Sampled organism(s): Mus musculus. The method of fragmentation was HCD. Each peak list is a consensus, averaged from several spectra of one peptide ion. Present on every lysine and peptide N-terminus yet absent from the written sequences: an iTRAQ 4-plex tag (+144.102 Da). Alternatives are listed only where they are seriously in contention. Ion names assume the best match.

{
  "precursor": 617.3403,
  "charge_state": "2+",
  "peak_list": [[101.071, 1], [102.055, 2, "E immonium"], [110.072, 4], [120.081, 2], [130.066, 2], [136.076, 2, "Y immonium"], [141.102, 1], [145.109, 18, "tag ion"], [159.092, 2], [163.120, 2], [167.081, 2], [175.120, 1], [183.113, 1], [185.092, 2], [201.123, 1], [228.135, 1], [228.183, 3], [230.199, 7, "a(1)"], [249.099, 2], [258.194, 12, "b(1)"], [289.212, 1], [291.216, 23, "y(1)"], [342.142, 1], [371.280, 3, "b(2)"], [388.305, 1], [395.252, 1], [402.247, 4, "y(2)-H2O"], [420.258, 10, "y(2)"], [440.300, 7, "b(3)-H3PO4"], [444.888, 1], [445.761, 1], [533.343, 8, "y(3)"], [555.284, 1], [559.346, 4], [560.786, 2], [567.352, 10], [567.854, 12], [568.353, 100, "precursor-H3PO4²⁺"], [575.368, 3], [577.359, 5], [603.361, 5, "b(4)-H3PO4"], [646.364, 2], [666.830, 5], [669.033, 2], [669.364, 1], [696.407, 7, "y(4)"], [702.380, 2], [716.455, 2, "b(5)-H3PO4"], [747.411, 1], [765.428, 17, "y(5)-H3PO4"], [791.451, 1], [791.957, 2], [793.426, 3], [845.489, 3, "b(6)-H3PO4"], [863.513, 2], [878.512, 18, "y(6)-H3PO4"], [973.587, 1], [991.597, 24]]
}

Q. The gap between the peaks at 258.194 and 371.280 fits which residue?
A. They sit 113.086 apart, and that matches leucine or isoleucine (L/I) (residue mass 113.084).

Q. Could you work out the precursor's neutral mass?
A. That works out to 1232.666 Da: (m/z − 1.00728) × 2.

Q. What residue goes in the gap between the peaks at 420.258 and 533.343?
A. Delta = 113.085; match: leucine or isoleucine (L/I) (residue mass 113.084).

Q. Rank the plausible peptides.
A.
#1 LIS(+79.97)YLEK (85%)
#2 LLS(+79.97)YLEK (10%)